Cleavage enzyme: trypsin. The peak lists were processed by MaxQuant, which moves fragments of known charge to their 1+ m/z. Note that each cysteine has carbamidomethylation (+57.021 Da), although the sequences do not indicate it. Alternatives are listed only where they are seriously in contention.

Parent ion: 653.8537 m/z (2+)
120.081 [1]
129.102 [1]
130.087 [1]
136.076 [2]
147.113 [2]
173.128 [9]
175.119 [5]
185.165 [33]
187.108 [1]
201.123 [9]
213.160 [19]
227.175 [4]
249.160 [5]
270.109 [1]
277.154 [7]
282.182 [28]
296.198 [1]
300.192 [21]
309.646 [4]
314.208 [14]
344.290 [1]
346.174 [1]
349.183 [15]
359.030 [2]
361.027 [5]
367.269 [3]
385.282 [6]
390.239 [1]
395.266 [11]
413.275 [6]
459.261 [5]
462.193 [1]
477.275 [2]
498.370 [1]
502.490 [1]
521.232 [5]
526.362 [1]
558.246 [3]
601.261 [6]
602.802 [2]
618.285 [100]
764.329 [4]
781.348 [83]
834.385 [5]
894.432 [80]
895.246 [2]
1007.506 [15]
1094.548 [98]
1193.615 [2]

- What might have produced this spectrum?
  1. LVSILYPGDSSR - 99%

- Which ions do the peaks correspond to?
  136.076,immonium Y
173.128,internal SI-CO
175.119,y1
185.165,a2
187.108,internal VS
201.123,internal SI
213.160,b2
227.175,internal IL
249.160,internal LY-CO
270.109,internal PGD
277.154,internal LY
282.182,b3-H2O
296.198,internal SIL-H2O
300.192,b3
309.646,y6^2
314.208,internal SIL
349.183,y3
385.282,a4
390.239,internal ILY
395.266,b4-H2O
413.275,b4
477.275,internal SILY
521.232,y5
526.362,b5
601.261,y6-NH3
618.285,y6
781.348,y7
894.432,y8
1007.506,y9
1094.548,y10
1193.615,y11

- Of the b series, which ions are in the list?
  b2, b3, b4 and b5.

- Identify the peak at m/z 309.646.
  mz=309.646; ion=y6^2; description=the last 6 residues (PGDSSR), charge 2+

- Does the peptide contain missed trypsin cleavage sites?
  Missed cleavages: none.